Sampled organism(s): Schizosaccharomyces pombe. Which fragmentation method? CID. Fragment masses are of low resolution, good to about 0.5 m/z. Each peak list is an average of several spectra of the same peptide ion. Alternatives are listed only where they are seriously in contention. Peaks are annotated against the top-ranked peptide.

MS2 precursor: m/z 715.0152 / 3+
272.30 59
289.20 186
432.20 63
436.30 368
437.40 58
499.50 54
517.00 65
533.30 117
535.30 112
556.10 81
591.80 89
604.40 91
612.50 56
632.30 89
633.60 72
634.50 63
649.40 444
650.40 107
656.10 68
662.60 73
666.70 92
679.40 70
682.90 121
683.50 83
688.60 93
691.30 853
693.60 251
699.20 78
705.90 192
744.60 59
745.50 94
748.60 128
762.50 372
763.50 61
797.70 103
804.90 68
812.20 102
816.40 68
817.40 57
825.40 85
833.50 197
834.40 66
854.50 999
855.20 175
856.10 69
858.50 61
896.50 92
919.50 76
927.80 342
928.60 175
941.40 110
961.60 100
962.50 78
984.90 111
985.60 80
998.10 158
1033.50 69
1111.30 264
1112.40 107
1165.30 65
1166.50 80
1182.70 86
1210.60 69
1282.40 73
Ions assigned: 289.20 (y2 +NR), 436.30 (y3 +F), 535.30 (y4 +V), 649.40 (y5 +N), 762.50 (y6 +L), 833.50 (y7 +A), 961.60 (y8 +Q), 517.00 (y9(2+) +A), 666.70 (y12(2+) +EGI), 699.20 (b5), 941.40 (b7 +LE), 556.10 (b9(2+) +GI), 1182.70 (b10 +A), 591.80 (b10(2+)), 691.30 (b12(2+) +QA), 804.90 (b14(2+) +LN), 854.50 (b15(2+) +V), 927.80 (b16(2+) +F), 984.90 (b17(2+) +N), 632.30 (y5-17), 745.50 (y6-17), 816.40 (y7-17), 437.40 (y3 iso1), 650.40 (y5 iso1), 763.50 (y6 iso1), 834.40 (y7 iso1), 962.50 (y8 iso1)
What it could be: {"YDM(+15.99)LC(+57.02)LEGIAQALNVFNR": "99%"}
Elemental formula: C93H147N25O29S2
Source protein: Phenylalanine--tRNA ligase beta subunit (frs1, O42849)
Protein positions: 62-79
Protein's organism: Schizosaccharomyces pombe
Order taken from the database: Y1-C5, G8-I9